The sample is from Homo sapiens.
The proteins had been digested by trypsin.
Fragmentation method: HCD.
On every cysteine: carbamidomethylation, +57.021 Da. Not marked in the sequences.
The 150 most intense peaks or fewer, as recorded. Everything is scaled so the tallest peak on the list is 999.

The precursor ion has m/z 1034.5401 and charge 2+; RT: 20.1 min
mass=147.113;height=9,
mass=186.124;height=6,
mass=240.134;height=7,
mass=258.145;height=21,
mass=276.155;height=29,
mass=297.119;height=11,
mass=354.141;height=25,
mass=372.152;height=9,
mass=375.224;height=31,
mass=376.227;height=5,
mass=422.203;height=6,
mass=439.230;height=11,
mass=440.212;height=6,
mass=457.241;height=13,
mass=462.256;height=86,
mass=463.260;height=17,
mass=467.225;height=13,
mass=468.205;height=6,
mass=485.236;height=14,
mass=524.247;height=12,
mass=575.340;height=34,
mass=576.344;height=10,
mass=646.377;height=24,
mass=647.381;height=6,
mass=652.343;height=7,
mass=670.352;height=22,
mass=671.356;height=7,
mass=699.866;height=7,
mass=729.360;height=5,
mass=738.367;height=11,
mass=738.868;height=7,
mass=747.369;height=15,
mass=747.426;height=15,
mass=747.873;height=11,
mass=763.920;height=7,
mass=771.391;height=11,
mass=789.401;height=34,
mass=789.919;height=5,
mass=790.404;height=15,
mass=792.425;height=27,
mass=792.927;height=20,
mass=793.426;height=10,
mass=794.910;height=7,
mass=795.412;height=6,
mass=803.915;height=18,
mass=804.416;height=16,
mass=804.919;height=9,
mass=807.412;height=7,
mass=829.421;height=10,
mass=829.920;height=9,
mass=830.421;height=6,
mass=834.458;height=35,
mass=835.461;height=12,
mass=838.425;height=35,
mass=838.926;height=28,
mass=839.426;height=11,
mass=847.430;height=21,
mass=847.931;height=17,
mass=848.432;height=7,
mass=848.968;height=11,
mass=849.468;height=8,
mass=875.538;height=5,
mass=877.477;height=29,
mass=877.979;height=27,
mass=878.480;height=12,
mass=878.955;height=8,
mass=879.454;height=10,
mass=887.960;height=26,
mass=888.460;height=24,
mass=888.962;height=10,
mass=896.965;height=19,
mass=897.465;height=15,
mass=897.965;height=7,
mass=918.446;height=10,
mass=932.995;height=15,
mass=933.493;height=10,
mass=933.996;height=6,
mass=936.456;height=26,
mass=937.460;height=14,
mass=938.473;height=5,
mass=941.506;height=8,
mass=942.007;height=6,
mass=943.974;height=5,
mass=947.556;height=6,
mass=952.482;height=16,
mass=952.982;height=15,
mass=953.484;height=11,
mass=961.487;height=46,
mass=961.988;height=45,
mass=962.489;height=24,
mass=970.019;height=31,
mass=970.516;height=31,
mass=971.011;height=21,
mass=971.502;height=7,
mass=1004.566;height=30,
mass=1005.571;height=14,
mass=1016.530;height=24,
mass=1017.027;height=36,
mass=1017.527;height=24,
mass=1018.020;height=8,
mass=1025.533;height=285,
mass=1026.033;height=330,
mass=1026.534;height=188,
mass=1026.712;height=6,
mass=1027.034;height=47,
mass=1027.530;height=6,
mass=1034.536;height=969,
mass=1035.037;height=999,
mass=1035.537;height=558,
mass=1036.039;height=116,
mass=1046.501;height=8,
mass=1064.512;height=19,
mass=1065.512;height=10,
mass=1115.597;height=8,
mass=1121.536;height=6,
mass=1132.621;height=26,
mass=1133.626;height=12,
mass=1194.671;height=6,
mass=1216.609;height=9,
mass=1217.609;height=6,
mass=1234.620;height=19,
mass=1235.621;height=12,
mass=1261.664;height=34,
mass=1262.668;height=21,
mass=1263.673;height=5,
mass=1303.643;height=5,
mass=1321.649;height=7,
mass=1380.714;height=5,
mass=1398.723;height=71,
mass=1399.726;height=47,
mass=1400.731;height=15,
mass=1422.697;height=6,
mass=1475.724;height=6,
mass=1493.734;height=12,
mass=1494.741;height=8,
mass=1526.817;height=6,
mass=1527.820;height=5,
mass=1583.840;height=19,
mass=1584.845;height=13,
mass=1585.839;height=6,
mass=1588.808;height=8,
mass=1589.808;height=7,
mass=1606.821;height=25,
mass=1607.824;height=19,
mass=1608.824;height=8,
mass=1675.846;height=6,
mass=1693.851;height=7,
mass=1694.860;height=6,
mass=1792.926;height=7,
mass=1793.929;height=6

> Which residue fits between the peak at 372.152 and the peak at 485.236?
The gap equals 113.084 and corresponds to leucine or isoleucine (L/I), which has a residue mass of 113.084.

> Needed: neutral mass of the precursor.
It is 2067.066 Da, since (m/z − 1.00728) × 2 gives that value.

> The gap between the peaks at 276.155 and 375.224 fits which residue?
Measured gap 99.069 versus residue mass 99.068: a match to valine (V).

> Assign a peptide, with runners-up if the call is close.
EGQGLGKHEQGLSTALSVEK
Chance of being right: 99%
Other contenders: none found

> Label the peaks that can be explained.
y1 at 147.113 | y2 at 276.155 | y3 at 375.224 | y4 at 462.256 | y5 at 575.340 | y6 at 646.377 | y7 at 747.426 | y8 at 834.458 | y10 at 1004.566 | y11 at 1132.621 | y12 at 1261.664 | y13 at 1398.723 | y13^2+ at 699.866 | y14 at 1526.817 | y14^2+ at 763.920 | y15 at 1583.840 | y15^2+ at 792.425 | y16^2+ at 848.968 | y17^2+ at 877.477 | y18^2+ at 941.506 | y19^2+ at 970.019 | b4 at 372.152 | b5 at 485.236 | b7 at 670.352 | b8 at 807.412 | b9 at 936.456 | b10 at 1064.512 | b11 at 1121.536 | b12 at 1234.620 | b13 at 1321.649 | b14 at 1422.697 | b15 at 1493.734 | b15^2+ at 747.369 | b16 at 1606.821 | b16^2+ at 803.915 | b17 at 1693.851 | b17^2+ at 847.430 | b18 at 1792.926 | b18^2+ at 896.965 | b19^2+ at 961.487 | y2-H2O at 258.145 | y11-NH3 at 1115.597 | y13-H2O at 1380.714 | y18-NH3^2+ at 932.995 | b3-H2O at 297.119 | b4-H2O at 354.141 | b5-H2O at 467.225 | b5-NH3 at 468.205 | b6-H2O at 524.247 | b7-H2O at 652.343 | b8-H2O at 789.401 | b9-H2O at 918.446 | b10-H2O at 1046.501 | b12-H2O at 1216.609 | b13-H2O at 1303.643 | b15-H2O at 1475.724 | b15-H2O^2+ at 738.367 | b16-H2O at 1588.808 | b16-H2O^2+ at 794.910 | b17-H2O at 1675.846 | b17-H2O^2+ at 838.425 | b18-H2O^2+ at 887.960 | b19-H2O^2+ at 952.482 | a5 at 457.241 | precursor-H2O^2+ at 1025.533 | precursor^2+ at 1034.536 | int. GK at 186.124 | y3 isotope at 376.227 | y4 isotope at 463.260 | y5 isotope at 576.344 | y6 isotope at 647.381 | b7 isotope at 671.356 | b15-H2O^2+ isotope at 738.868 | b15^2+ isotope at 747.873 | b8-H2O isotope at 790.404 | y15^2+ isotope at 792.927 | y15^2+ 2nd isotope at 793.426 | b16-H2O^2+ isotope at 795.412 | b16^2+ isotope at 804.416 | b16^2+ 2nd isotope at 804.919 | y8 isotope at 835.461 | b17-H2O^2+ isotope at 838.926 | b17-H2O^2+ 2nd isotope at 839.426 | b17^2+ isotope at 847.931 | b17^2+ 2nd isotope at 848.432 | y16^2+ isotope at 849.468 | y17^2+ isotope at 877.979 | y17^2+ 2nd isotope at 878.480 | b18-H2O^2+ isotope at 888.460 | b18-H2O^2+ 2nd isotope at 888.962 | b18^2+ isotope at 897.465 | b18^2+ 2nd isotope at 897.965 | y18-NH3^2+ isotope at 933.493 | y18-NH3^2+ 2nd isotope at 933.996 | b9 isotope at 937.460 | y18^2+ isotope at 942.007 | b19-H2O^2+ isotope at 952.982 | b19-H2O^2+ 2nd isotope at 953.484 | b19^2+ isotope at 961.988 | b19^2+ 2nd isotope at 962.489 | y19^2+ isotope at 970.516 | y19^2+ 2nd isotope at 971.011 | y10 isotope at 1005.571 | precursor-H2O^2+ isotope at 1026.033 | precursor-H2O^2+ 2nd isotope at 1026.534 | precursor-H2O^2+ 3rd isotope at 1027.034 | precursor^2+ isotope at 1035.037 | precursor^2+ 2nd isotope at 1035.537 | precursor^2+ 3rd isotope at 1036.039 | b10 isotope at 1065.512 | y11 isotope at 1133.626 | b12-H2O isotope at 1217.609 | b12 isotope at 1235.621 | y12 isotope at 1262.668 | y12 2nd isotope at 1263.673 | y13 isotope at 1399.726 | y13 2nd isotope at 1400.731 | b15 isotope at 1494.741 | y14 isotope at 1527.820 | y15 isotope at 1584.845 | y15 2nd isotope at 1585.839 | b16-H2O isotope at 1589.808 | b16 isotope at 1607.824 | b16 2nd isotope at 1608.824 | b17 isotope at 1694.860 | b18 isotope at 1793.929